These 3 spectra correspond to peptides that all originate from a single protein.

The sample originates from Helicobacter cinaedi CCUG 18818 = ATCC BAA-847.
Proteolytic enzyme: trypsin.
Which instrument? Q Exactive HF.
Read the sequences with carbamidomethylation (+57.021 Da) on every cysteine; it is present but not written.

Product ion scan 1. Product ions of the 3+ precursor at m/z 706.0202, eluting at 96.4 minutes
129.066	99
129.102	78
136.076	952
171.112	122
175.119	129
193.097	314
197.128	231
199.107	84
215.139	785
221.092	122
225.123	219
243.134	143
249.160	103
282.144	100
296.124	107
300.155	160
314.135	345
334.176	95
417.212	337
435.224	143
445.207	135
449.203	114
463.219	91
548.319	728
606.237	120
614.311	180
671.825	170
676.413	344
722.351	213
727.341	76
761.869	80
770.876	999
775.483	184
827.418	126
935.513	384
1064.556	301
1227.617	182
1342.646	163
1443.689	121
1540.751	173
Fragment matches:
mz,ion
175.119,y(1) +R
548.319,y(4) +PIY
676.413,y(5) +K
775.483,y(6) +V
935.513,y(7) +C
1064.556,y(8) +E
1227.617,y(9) +Y
614.311,y(9)²⁺
1342.646,y(10) +D
671.825,y(10)²⁺
1443.689,y(11) +T
722.351,y(11)²⁺
1540.751,y(12) +P
770.876,y(12)²⁺
827.418,y(13)²⁺ +I
243.134,b(2) +EI
300.155,b(3) +G
463.219,b(4) +Y
761.869,y(12)-H2O²⁺
225.123,b(2)-H2O
282.144,b(3)-H2O
445.207,b(4)-H2O
215.139,a(2)
435.224,a(4)
171.112,int. IG
193.097,int. GY-CO
199.107,int. PT
221.092,int. GY
296.124,int. PTD-H2O
314.135,int. PTD
334.176,int. IGY
606.237,int. PTDYE
136.076,immonium Y
Possible peptides:
#1 EIGYIPTDYECVKPIYR: 0.99

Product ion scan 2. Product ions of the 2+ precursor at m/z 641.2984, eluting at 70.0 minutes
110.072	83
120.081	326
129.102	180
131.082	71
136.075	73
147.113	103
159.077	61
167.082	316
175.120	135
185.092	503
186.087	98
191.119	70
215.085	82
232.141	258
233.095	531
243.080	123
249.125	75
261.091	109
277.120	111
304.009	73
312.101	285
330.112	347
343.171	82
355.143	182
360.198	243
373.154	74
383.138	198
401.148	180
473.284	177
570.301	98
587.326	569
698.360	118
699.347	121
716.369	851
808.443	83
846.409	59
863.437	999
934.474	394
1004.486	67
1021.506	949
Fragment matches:
mz,ion
175.120,y(1) +R
232.141,y(2) +G
360.198,y(3) +Q
473.284,y(4) +L
587.326,y(5) +N
716.369,y(6) +E
863.437,y(7) +F
934.474,y(8) +A
1021.506,y(9) +S
261.091,b(2) +EM
343.171,y(3)-NH3
570.301,y(5)-NH3
698.360,y(6)-H2O
699.347,y(6)-NH3
846.409,y(7)-NH3
1004.486,y(9)-NH3
243.080,b(2)-H2O
330.112,b(3)-H2O
401.148,b(4)-H2O
233.095,a(2)
131.082,int. SA-CO
159.077,int. SA
186.087,int. QG
249.125,int. FE-CO
277.120,int. FE
120.081,immonium F
Possible peptides:
#1 EMSAFENLQGR: 0.99

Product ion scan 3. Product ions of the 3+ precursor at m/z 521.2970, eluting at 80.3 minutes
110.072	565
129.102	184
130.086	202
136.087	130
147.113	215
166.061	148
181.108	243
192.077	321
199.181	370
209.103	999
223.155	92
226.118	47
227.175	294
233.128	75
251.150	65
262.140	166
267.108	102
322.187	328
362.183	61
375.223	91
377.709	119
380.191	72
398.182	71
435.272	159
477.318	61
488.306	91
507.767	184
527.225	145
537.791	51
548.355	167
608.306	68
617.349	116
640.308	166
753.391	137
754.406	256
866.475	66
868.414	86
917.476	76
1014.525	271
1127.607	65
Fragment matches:
mz,ion
147.113,y(1) +K
262.140,y(2) +D
375.223,y(3) +L
488.306,y(4) +I
617.349,y(5) +E
754.406,y(6) +H
377.709,y(6)²⁺
917.476,y(7) +Y
1014.525,y(8) +P
507.767,y(8)²⁺
1127.607,y(9) +L
209.103,b(2) +AH
322.187,b(3) +I
435.272,b(4) +I
548.355,b(5) +L
537.791,b(9)²⁺
129.102,y(1)-H2O
130.086,y(1)-NH3
181.108,a(2)
199.181,int. II-CO
223.155,int. HI-CO
227.175,int. II
251.150,int. HI
267.108,int. HE
362.183,int. HEI-H2O
380.191,int. HEI
398.182,int. PYH
477.318,int. HIIL
527.225,int. PYHE
640.308,int. PYHEI
753.391,int. PYHEIL
110.072,immonium H
Possible peptides:
#1 AHIILPYHEILDK: 0.99

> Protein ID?
Adenylosuccinate synthetase (purA, A0AAI8MQT1).

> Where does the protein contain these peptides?
EMSAFENLQGR (81-91), AHIILPYHEILDK (98-110), EIGYIPTDYECVKPIYR (347-363).

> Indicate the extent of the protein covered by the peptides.
Covered: 41 of 414 residues = 10%.